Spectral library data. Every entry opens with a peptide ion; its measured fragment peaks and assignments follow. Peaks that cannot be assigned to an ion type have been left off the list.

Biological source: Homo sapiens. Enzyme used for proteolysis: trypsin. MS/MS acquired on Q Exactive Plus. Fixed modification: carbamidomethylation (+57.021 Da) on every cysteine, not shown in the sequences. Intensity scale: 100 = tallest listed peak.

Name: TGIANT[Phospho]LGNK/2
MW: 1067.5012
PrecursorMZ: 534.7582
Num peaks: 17
129.102 33 y1-H2O
130.085 7 y1-NH3
131.081 21 a2
141.066 4 b2-H2O
143.118 21 internal GI-CO
147.112 8 y1
159.076 38 b2
171.113 6 internal GI
254.148 9 b3-H2O
261.155 9 y2
272.161 27 b3
318.178 36 y3
431.260 29 y4
514.297 44 y5-H3PO4
628.339 51 y6-H3PO4
699.376 100 y7-H3PO4
797.351 42 y7
Certainty: high, 99%